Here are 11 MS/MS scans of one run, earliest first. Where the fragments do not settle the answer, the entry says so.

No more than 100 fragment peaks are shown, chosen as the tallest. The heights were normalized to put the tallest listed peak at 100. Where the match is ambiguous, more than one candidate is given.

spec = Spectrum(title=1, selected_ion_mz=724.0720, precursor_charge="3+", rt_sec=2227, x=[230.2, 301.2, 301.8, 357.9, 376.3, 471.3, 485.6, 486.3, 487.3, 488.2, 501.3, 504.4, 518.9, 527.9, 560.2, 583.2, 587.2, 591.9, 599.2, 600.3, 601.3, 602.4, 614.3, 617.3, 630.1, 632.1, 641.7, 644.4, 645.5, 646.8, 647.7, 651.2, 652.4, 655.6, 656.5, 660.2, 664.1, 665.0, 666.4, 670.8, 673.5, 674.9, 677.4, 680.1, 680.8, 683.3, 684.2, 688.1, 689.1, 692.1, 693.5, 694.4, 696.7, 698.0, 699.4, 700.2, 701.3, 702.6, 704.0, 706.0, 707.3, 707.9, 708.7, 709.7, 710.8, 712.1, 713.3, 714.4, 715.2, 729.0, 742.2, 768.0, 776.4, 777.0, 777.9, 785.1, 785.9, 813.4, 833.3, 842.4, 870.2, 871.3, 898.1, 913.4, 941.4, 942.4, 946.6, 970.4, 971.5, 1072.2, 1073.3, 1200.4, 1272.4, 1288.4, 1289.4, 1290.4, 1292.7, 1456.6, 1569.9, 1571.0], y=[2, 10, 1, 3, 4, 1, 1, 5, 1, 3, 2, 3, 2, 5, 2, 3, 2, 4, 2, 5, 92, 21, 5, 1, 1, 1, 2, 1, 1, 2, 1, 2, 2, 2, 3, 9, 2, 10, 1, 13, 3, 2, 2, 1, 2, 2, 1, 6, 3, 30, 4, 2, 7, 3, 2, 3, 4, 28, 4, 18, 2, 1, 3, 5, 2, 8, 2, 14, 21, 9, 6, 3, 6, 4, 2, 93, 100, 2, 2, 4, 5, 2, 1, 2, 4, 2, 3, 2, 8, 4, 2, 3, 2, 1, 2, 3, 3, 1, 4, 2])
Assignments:
| m/z | ion |
|---|---|
| 376.3 | y1 |
| 601.3 | y3 |
| 301.2 | y3^2 |
| 714.4 | y4 |
| 842.4 | y5 |
| 600.3 | y8^2 |
| 715.2 | y10^2 |
| 614.3 | b3 |
| 742.2 | b4 |
| 971.5 | b6 |
| 1200.4 | b8 |
| 665.0 | b9^2 |
| 1456.6 | b10 |
| 729.0 | b10^2 |
| 1569.9 | b11 |
| 785.1 | b11^2 |
| 706.0 | y10-H2O^2 |
| 776.4 | b11-H2O^2 |
| 602.4 | y3 M+1 |
| 1571.0 | b11 M+1 |
Likeliest peptide: (tmt)-QQQQQTTQQQLPQK(tmt)
Posterior probability: 99%
Mods: a TMT 6/10/11-plex tag on the N-terminus and a TMT 6/10/11-plex tag on K14
Error: +1.6 ppm
Organism: Homo sapiens

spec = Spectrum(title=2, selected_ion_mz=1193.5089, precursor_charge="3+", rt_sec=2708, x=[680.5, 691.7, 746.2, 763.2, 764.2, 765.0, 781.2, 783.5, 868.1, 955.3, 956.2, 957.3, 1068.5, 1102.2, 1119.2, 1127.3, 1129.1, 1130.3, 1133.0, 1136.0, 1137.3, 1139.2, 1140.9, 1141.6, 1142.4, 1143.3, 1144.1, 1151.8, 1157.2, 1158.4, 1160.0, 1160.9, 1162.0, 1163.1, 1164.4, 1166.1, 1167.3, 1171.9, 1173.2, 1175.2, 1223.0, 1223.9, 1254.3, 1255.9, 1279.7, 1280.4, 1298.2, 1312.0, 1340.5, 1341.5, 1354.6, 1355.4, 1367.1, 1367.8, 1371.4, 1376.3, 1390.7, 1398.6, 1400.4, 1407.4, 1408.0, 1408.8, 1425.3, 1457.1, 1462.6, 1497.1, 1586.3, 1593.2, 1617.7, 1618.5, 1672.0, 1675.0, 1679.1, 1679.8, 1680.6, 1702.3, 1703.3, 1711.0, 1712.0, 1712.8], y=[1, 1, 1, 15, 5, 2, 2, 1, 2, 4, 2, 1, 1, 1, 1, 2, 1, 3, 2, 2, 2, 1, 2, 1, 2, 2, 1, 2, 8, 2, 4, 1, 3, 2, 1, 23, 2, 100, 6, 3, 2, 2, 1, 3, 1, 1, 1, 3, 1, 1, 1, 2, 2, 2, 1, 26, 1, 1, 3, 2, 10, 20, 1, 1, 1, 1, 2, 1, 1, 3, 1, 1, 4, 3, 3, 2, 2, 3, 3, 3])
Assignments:
| m/z | ion |
|---|---|
| 955.3 | y7 |
| 1408.0 | y23^2 |
| 763.2 | b5 |
| 1312.0 | b21^2 |
| 1355.4 | b22^2 |
| 1712.8 | b13-NH3 |
| 764.2 | b5 M+1 |
| 956.2 | y7 M+1 |
Likeliest peptide: (tmt)-NSC(cam)GDGFC(cam)SRPN(deam)M(ox)C(cam)TC(cam)SSGQISSTC(cam)GSK(tmt) as its M+1 isotope
Posterior probability: 40%
Other contenders: (tmt)-NSC(cam)GDGFC(cam)SRPNM(ox)C(cam)TC(cam)SSGQ(deam)ISSTC(cam)GSK(tmt) as its M+1 isotope, probability 15%; (tmt)-N(deam)SC(cam)GDGFC(cam)SRPNM(ox)C(cam)TC(cam)SSGQISSTC(cam)GSK(tmt) as its M+1 isotope, probability 10%; (tmt)-NSC(cam)GDGFC(cam)SRPNM(ox)C(cam)TC(cam)SSGQISSTC(cam)GSK(tmt) as its M+2 isotope, probability 10%; something unlisted, probability 25%

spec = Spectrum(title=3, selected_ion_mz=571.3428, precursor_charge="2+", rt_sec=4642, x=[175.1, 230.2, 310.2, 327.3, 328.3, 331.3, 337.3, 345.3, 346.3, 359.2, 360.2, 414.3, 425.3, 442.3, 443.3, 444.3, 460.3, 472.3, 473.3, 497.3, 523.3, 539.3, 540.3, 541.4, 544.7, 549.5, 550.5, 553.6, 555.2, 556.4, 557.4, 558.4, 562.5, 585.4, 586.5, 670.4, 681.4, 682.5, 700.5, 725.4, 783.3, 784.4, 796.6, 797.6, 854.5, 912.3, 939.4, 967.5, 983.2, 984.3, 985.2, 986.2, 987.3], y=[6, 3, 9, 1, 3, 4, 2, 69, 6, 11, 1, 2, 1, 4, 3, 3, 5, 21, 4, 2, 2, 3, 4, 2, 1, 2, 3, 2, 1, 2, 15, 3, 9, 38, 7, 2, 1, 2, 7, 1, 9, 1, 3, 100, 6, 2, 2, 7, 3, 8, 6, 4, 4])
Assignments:
| m/z | ion |
|---|---|
| 175.1 | y1 |
| 345.3 | y3 |
| 460.3 | y4 |
| 557.4 | y5 |
| 670.4 | y6 |
| 783.3 | y7 |
| 359.2 | b1 |
| 472.3 | b2 |
| 585.4 | b3 |
| 797.6 | b5 |
| 854.5 | b6 |
| 967.5 | b7 |
| 328.3 | y3-NH3 |
| 442.3 | y4-H2O |
| 539.3 | y5-H2O |
| 540.3 | y5-NH3 |
| 331.3 | a1 |
| 444.3 | a2 |
| 562.5 | p-H2O^2 |
| 360.2 | b1 M+1 |
| 473.3 | b2 M+1 |
| 541.4 | y5-NH3 M+1 |
| 558.4 | y5 M+1 |
| 586.5 | b3 M+1 |
| 784.4 | y7 M+1 |
Likeliest peptide: (tmt)-ELLPN(deam)GLR
Posterior probability: 98%
Mods: a TMT 6/10/11-plex tag on the N-terminus and deamidation on N5
Error: +0.4 ppm
Organism: Homo sapiens

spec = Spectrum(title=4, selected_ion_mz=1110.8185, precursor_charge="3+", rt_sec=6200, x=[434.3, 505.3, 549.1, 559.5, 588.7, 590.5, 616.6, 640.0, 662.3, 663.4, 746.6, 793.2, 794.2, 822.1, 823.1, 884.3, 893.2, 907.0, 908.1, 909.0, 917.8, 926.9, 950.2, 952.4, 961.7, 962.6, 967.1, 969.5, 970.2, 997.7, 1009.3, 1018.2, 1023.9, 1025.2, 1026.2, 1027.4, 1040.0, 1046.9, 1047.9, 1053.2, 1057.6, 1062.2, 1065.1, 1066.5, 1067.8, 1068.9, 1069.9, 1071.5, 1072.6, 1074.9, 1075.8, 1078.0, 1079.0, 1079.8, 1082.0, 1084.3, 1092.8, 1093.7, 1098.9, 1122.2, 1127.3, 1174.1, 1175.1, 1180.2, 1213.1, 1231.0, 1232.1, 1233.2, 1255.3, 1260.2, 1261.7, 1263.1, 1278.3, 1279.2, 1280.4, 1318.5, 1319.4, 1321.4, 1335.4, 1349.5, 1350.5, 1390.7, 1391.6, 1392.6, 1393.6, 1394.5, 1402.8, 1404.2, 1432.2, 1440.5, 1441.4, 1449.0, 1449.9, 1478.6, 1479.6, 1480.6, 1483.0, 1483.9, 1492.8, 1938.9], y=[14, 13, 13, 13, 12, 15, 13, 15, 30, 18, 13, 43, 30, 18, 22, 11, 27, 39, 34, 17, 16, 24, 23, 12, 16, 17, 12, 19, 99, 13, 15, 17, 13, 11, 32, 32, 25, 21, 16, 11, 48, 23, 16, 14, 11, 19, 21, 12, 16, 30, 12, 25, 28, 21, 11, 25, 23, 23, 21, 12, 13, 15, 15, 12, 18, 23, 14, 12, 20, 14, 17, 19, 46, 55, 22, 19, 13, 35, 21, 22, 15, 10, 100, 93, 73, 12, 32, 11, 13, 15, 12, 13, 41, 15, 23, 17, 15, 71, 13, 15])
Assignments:
| m/z | ion |
|---|---|
| 505.3 | y5 |
| 793.2 | y7 |
| 907.0 | y8 |
| 1318.5 | y13 |
| 926.9 | y18^2 |
| 970.2 | y19^2 |
| 1027.4 | y20^2 |
| 1255.3 | y26^2 |
| 1335.4 | y27^2 |
| 549.1 | b3 |
| 662.3 | b4 |
| 822.1 | b5 |
| 893.2 | b6 |
| 950.2 | b7 |
| 1122.2 | b9 |
| 1278.3 | b11 |
| 1478.6 | b13 |
| 1079.0 | b20^2 |
| 1349.5 | b25^2 |
| 1449.0 | b27^2 |
| 1492.8 | b28^2 |
| 1069.9 | b20-H2O^2 |
| 1483.9 | b28-H2O^2 |
| 1391.6 | y28^2 or b12 |
| 1319.4 | y13 M+1 |
Likeliest peptide: (tmt)-TSMIC(cam)AGGDGVISSC(cam)N(deam)GDSGGPLNC(cam)QASDGR
Posterior probability: 85%
Other contenders: (tmt)-TSMIC(cam)AGGDGVISSC(cam)NGDSGGPLN(deam)C(cam)QASDGR, probability 5%
Mods: a TMT 6/10/11-plex tag on the N-terminus, carbamidomethylation on C5, carbamidomethylation on C15, deamidation on N16 and carbamidomethylation on C25
Error: +3.5 ppm
Organism: Homo sapiens

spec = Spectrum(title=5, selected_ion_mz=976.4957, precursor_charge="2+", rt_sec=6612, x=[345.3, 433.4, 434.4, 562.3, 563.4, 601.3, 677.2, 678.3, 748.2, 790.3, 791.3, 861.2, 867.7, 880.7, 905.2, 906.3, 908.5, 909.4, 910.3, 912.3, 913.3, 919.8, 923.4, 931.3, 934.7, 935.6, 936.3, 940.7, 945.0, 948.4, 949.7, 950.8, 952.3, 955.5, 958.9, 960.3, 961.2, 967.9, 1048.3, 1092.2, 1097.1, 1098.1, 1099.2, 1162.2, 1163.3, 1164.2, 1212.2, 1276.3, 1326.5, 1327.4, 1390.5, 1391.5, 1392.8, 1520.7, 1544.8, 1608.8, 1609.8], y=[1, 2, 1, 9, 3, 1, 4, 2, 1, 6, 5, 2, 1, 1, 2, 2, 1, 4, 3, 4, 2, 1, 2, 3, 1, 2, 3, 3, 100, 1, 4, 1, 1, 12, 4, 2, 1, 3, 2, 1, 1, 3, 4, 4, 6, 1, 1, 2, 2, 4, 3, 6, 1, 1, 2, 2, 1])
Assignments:
| m/z | ion |
|---|---|
| 562.3 | y3 |
| 677.2 | y4 |
| 790.3 | y5 |
| 905.2 | y6 |
| 1390.5 | b10 |
| 563.4 | y3 M+1 |
| 678.3 | y4 M+1 |
Likeliest peptide: (tmt)-DGQAM(ox)LWDLN(deam)EGK(tmt)
Posterior probability: 90%
Mods: a TMT 6/10/11-plex tag on the N-terminus, oxidation on M5, deamidation on N10 and a TMT 6/10/11-plex tag on K13
Error: +0.3 ppm
Organism: Homo sapiens

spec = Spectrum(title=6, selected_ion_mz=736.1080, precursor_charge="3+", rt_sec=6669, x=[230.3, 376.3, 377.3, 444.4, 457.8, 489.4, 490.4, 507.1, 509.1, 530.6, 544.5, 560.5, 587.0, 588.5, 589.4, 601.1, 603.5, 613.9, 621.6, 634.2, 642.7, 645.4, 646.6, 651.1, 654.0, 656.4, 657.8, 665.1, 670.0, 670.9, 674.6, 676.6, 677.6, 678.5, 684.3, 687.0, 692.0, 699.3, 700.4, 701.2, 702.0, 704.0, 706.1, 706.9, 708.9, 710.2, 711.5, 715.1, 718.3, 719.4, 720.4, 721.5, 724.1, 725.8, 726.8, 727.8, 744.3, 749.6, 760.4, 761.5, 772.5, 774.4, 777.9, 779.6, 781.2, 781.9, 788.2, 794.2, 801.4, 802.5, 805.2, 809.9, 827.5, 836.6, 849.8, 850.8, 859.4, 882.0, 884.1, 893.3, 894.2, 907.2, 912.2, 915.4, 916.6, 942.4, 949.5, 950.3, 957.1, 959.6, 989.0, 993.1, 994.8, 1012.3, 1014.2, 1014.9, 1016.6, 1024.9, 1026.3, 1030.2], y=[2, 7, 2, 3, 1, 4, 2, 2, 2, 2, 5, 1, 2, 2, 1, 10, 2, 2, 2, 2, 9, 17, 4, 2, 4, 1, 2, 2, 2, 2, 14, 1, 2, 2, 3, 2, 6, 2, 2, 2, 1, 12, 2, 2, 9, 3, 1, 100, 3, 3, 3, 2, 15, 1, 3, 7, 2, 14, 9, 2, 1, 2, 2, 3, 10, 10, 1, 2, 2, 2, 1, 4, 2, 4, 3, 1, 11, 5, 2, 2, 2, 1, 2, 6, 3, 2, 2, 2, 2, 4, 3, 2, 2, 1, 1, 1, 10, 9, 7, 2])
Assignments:
| m/z | ion |
|---|---|
| 376.3 | y1 |
| 489.4 | y2 |
| 645.4 | y4 |
| 760.4 | y5 |
| 882.0 | y12^2 |
| 444.4 | b2 |
| 1016.6 | b5 |
| 601.1 | b7^2 |
| 674.6 | b8^2 |
| 724.1 | b9^2 |
| 781.2 | b10^2 |
| 809.9 | b11^2 |
| 715.1 | b9-H2O^2 |
| 859.4 | y6 or b12^2 |
| 377.3 | y1 M+1 |
| 646.6 | y4 M+1 |
| 761.5 | y5 M+1 |
Likeliest peptide: (tmt)-VDK(tmt)QSALM(ox)VN(deam)GVLK(tmt)
Posterior probability: 98%
Mods: a TMT 6/10/11-plex tag on the N-terminus, a TMT 6/10/11-plex tag on K3, oxidation on M8, deamidation on N10 and a TMT 6/10/11-plex tag on K14
Error: +0.5 ppm
Organism: Homo sapiens

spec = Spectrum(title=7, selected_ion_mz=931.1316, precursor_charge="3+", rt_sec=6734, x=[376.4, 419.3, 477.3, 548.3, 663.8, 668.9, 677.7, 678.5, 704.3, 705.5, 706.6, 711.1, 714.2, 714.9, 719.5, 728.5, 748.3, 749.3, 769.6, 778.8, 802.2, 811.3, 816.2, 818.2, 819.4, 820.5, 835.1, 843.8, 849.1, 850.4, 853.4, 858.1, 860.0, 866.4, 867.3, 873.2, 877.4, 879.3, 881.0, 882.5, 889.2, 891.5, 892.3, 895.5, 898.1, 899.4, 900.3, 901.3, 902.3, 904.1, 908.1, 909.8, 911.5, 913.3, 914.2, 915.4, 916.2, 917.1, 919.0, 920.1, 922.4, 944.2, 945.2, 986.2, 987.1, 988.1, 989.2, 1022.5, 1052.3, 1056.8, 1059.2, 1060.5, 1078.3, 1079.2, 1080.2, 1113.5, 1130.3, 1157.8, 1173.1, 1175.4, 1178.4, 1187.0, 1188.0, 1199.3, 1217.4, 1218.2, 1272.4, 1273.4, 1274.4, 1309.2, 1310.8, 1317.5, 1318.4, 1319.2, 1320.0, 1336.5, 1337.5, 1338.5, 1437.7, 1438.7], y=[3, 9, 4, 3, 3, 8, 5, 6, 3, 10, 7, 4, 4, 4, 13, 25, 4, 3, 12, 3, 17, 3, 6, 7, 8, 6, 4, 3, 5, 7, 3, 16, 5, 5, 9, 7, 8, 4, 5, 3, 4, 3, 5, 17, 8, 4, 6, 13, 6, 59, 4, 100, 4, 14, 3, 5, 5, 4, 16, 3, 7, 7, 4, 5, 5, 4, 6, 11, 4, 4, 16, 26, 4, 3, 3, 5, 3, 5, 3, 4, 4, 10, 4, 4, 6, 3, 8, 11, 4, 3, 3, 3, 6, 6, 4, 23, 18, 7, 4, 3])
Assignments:
| m/z | ion |
|---|---|
| 419.3 | y3 |
| 704.3 | y6 |
| 1336.5 | y12 |
| 668.9 | y12^2 |
| 867.3 | y16^2 |
| 1059.2 | b8 |
| 728.5 | b12^2 |
| 1187.0 | b21^2 |
| 719.5 | y13^2 or b12-H2O^2 |
| 1337.5 | y12 M+1 |
Likeliest peptide: (tmt)-ESIGSLQN(deam)GTHTPSTAM(ox)ETAIPFR
Posterior probability: 80%
Other contenders: (tmt)-ESIGSLQN(deam)GTHTP(ox)STAMETAIPFR, probability 5%; something unlisted, probability 15%
Organism: Homo sapiens

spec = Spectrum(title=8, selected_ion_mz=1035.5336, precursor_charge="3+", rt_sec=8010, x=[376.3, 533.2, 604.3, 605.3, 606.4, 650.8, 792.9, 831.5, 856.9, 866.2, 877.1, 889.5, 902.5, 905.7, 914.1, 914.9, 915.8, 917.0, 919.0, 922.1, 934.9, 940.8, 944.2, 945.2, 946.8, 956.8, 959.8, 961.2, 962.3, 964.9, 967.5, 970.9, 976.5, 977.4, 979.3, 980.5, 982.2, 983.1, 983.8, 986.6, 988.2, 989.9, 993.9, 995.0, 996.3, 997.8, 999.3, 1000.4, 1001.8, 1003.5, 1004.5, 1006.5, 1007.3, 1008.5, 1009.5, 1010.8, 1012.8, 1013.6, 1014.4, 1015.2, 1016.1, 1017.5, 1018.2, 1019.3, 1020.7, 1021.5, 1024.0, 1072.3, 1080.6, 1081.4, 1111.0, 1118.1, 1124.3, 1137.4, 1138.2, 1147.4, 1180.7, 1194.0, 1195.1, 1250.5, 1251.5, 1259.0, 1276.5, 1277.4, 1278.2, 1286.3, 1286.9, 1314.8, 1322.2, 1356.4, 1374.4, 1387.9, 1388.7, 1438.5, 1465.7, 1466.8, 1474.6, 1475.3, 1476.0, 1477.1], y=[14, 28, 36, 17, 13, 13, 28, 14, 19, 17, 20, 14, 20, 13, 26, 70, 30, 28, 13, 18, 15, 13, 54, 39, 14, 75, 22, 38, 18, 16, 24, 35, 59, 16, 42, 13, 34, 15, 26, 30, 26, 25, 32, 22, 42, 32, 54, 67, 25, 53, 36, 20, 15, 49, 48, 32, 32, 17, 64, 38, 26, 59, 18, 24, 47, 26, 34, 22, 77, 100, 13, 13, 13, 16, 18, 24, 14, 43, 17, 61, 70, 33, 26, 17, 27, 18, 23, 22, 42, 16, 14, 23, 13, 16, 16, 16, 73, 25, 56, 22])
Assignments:
| m/z | ion |
|---|---|
| 376.3 | y1 |
| 831.5 | y5 |
| 1276.5 | y9 |
| 902.5 | y14^2 |
| 1080.6 | y17^2 |
| 1138.2 | y18^2 |
| 1286.3 | y21^2 |
| 533.2 | b3 |
| 604.3 | b4 |
| 856.9 | b14^2 |
| 914.9 | b15^2 |
| 979.3 | b16^2 |
| 1137.4 | b19^2 |
| 1194.0 | b20^2 |
| 1250.5 | y20^2 or b21^2 |
| 1277.4 | y9 M+1 |
Likeliest peptide: (tmt)-TMAAPQDSLRPGEEDEGMQLLQTK(tmt) as its M+1 isotope
Posterior probability: 95%
Mods: a TMT 6/10/11-plex tag on the N-terminus and a TMT 6/10/11-plex tag on K24
Organism: Homo sapiens

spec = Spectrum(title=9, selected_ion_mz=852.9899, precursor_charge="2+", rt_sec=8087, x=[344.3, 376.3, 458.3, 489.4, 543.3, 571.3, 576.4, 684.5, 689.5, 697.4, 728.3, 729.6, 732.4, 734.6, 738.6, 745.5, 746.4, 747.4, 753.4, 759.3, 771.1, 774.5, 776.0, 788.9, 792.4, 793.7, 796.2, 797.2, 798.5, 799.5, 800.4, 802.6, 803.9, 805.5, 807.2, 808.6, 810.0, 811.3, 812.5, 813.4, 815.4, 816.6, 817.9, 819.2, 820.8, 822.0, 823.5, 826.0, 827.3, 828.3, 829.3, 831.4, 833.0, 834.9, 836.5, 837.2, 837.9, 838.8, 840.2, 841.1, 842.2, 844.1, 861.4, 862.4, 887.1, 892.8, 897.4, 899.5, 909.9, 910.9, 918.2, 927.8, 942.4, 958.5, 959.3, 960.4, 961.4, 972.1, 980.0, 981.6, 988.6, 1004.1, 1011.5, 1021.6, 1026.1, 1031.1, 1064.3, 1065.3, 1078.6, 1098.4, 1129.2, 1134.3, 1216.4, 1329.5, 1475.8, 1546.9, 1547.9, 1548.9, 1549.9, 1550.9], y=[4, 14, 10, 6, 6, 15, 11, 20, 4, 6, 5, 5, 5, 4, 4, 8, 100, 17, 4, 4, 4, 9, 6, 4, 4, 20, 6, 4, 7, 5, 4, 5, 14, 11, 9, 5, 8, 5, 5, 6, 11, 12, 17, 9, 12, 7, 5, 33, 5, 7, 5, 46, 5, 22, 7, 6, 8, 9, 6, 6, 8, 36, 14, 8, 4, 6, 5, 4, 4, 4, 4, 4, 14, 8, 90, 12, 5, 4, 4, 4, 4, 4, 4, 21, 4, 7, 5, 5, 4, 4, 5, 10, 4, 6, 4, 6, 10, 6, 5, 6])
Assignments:
| m/z | ion |
|---|---|
| 376.3 | y1 |
| 489.4 | y2 |
| 576.4 | y3 |
| 689.5 | y4 |
| 746.4 | y5 |
| 861.4 | y6 |
| 1021.6 | y7 |
| 344.3 | b1 |
| 458.3 | b2 |
| 571.3 | b3 |
| 684.5 | b4 |
| 959.3 | b6 |
| 827.3 | b5-NH3 |
| 942.4 | b6-NH3 |
| 543.3 | a3 |
| 844.1 | p-H2O^2 |
| 747.4 | y5 M+1 |
| 862.4 | y6 M+1 |
| 960.4 | b6 M+1 |
Likeliest peptide: (tmt)-NNLLC(cam)N(deam)GLSLK(tmt)
Posterior probability: 99%
Mods: a TMT 6/10/11-plex tag on the N-terminus, carbamidomethylation on C5, deamidation on N6 and a TMT 6/10/11-plex tag on K11
Error: +0.4 ppm
Organism: Homo sapiens

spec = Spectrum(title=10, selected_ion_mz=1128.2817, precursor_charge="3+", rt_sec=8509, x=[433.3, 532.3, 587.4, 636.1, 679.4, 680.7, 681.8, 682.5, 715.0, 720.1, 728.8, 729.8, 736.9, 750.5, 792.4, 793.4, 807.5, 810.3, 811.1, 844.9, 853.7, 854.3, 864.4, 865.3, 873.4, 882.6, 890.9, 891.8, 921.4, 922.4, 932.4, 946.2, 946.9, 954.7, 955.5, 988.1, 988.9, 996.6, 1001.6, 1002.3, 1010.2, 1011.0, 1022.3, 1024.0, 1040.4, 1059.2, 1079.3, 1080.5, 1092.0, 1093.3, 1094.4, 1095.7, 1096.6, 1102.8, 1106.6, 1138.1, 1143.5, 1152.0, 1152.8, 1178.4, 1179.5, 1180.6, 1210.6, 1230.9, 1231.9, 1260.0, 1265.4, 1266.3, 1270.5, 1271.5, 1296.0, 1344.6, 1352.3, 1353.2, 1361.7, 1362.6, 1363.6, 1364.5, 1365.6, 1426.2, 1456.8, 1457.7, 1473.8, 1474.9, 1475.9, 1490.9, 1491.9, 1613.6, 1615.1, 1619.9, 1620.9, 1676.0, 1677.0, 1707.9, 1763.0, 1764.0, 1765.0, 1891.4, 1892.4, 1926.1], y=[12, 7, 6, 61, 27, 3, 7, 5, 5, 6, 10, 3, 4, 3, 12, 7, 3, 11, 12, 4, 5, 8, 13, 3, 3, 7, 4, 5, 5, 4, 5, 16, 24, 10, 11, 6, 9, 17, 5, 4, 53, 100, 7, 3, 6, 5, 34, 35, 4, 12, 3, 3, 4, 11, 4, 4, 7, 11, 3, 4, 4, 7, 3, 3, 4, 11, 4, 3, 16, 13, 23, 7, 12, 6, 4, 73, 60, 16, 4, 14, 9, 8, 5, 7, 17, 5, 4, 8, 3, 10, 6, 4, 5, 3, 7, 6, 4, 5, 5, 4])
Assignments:
| m/z | ion |
|---|---|
| 433.3 | y2 |
| 532.3 | y3 |
| 679.4 | y4 |
| 792.4 | y5 |
| 921.4 | y6 |
| 1079.3 | y8 |
| 1362.6 | y11 |
| 1490.9 | y12 |
| 1676.0 | y14 |
| 1763.0 | y15 |
| 1926.1 | y16 |
| 1260.0 | y22^2 |
| 587.4 | b1 |
| 750.5 | b2 |
| 807.5 | b3 |
| 864.4 | b4 |
| 1270.5 | b8 |
| 636.1 | b8^2 |
| 1456.8 | b10 |
| 728.8 | b10^2 |
| 1619.9 | b11 |
| 946.9 | b14^2 |
| 1011.0 | b15^2 |
| 1059.2 | b16^2 |
| 1102.8 | b17^2 |
| 1152.0 | b18^2 |
| 1180.6 | b19^2 |
| 1296.0 | b21^2 |
| 1352.3 | b22^2 |
| 1426.2 | b23^2 |
| 810.3 | y13^2 or b11^2 |
| 954.7 | y16-H2O^2 or y16-NH3^2 |
| 793.4 | y5 M+1 |
| 865.3 | b4 M+1 |
| 1271.5 | b8 M+1 |
| 1363.6 | y11 M+1 |
| 1457.7 | b10 M+1 |
| 1491.9 | y12 M+1 |
| 1620.9 | b11 M+1 |
| 1677.0 | y14 M+1 |
Likeliest peptide: (tmt)-K(tmt)YGGPPPDSVYSGQQPSVGTEIFVGK(tmt) as its M+1 isotope
Posterior probability: 90%
Mods: a TMT 6/10/11-plex tag on the N-terminus, a TMT 6/10/11-plex tag on K1 and a TMT 6/10/11-plex tag on K26
Organism: Homo sapiens

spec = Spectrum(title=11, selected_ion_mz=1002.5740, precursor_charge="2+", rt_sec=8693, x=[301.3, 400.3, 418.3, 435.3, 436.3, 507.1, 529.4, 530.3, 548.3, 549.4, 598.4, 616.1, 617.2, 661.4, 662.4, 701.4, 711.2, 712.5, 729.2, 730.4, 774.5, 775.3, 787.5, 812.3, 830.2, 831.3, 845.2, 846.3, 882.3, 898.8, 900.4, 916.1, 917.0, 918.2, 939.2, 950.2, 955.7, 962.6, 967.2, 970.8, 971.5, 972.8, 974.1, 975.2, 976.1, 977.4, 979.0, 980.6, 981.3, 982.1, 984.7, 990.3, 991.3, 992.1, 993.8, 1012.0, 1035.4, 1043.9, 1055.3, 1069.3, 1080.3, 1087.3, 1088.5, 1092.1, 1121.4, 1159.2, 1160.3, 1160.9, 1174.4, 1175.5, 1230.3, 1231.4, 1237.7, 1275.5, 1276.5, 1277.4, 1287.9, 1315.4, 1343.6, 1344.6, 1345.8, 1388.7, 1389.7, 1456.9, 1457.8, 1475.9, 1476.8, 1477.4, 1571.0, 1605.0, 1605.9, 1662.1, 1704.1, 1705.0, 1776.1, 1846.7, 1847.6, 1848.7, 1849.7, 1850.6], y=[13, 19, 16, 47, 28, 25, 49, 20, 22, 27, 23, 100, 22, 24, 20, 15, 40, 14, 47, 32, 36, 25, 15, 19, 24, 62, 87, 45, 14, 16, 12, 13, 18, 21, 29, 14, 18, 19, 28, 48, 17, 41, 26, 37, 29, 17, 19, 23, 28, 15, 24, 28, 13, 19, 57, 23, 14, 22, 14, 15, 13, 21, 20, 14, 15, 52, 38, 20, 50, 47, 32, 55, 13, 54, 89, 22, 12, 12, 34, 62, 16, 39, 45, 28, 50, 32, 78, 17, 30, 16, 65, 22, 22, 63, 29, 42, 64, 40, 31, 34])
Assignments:
| m/z | ion |
|---|---|
| 435.3 | y3 |
| 548.3 | y4 |
| 661.4 | y5 |
| 774.5 | y6 |
| 845.2 | y7 |
| 1087.3 | y9 |
| 1174.4 | y10 |
| 1275.5 | y11 |
| 1388.7 | y12 |
| 1475.9 | y13 |
| 400.3 | b2 |
| 529.4 | b3 |
| 616.1 | b4 |
| 729.2 | b5 |
| 830.2 | b6 |
| 1159.2 | b9 |
| 1230.3 | b10 |
| 1343.6 | b11 |
| 1069.3 | y9-H2O |
| 711.2 | b5-H2O |
| 812.3 | b6-H2O |
| 530.3 | b3 M+1 |
| 617.2 | b4 M+1 |
| 846.3 | y7 M+1 |
| 1160.3 | b9 M+1 |
| 1175.5 | y10 M+1 |
Likeliest peptide: (tmt)-AVESITSLEAIIIPYR
Posterior probability: 90%
Mods: a TMT 6/10/11-plex tag on the N-terminus
Error: -8.5 ppm
Organism: Homo sapiens

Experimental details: The sample derives from Homo sapiens. The study tests whether modulating Wnt signalling (WNT3A, WNT4, WNT5A, WNT5B, WNT5A plus WNT5B, or the tankyrase inhibitor G007-LK) helps hiPSC-derived stage 7 insulin-producing cells mature toward adult human islets. Cells from three hiPSC lines at stages S6, S7 day 7, S7 day 14 and Wnt-modulated S7 cells, together with pooled adult human islets, were compared by TMT 11-plex global proteomics. Each LC-MS run is one basic-pH fraction of a multiplexed pool, so each run holds all conditions. Cells and islets lysed, FASP digestion, TMT 11-plex labelling, offline basic pH reversed-phase fractionation into 12 fractions; nanoLC (Accucore C18, 2.5 h gradient) on Orbitrap Fusion with multi-notch SPS-MS3 quantification. The digesting enzyme was trypsin. Mass spectrometer: Orbitrap Fusion. Fragmentation method: CID. MS2 resolution: low (0.5 m/z tolerance).